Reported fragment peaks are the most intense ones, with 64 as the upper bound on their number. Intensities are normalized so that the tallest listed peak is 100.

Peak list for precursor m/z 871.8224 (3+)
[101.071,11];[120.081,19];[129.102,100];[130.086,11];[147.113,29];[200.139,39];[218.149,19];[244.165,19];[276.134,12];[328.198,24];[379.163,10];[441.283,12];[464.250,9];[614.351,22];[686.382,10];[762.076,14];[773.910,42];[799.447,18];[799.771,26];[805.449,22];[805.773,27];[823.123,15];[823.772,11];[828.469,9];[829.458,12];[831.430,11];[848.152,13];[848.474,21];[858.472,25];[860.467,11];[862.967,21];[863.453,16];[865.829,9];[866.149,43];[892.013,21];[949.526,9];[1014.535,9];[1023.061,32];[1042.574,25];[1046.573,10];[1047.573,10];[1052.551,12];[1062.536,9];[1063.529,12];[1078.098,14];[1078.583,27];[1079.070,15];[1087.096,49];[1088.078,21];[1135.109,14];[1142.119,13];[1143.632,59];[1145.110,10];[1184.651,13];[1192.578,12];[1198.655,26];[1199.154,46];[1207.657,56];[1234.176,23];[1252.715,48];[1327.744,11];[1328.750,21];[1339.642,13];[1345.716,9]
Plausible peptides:
1. AKQIQFDETARQALLRGVEQIAK [very likely, 90%]
Formula: C114H193N35O35; Theoretical neutral mass: 2612.4398 Da; Precursor mass error: +2.1 ppm; Intensity explained: 52%; Protein's organism: Akkermansia muciniphila; Observed mass: 2612.445 Da; Order taken from the database: A1-K2, E8-Q20
Annotated peaks: immonium Q (101.071); immonium F (120.081); y(1)-H2O (129.102); y(1)-NH3 (130.086); y(1) (147.113); b(2) (200.139); y(2) (218.149); internal QF (276.134); b(3) (328.198); b(4) (441.283); b(7) (831.430); prec-NH3^3 (866.149); y(16)^2 (892.013); y(17)^2 (949.526); y(18)^2 (1023.061); y(19)-NH3^2 (1078.583); y(19)^2 (1087.096); y(20)-NH3^2 (1135.109); b(20)^2 (1142.119); y(20)^2 (1143.632); b(21)^2 (1198.655); y(21)-NH3^2 (1199.154); y(21)^2 (1207.657); b(22)^2 (1234.176)

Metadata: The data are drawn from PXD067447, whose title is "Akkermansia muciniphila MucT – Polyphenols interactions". The sample was prepared from Akkermansia muciniphila ATCC BAA-835. Protease for the digest: trypsin. Acquisition: HCD on Orbitrap Exploris 480.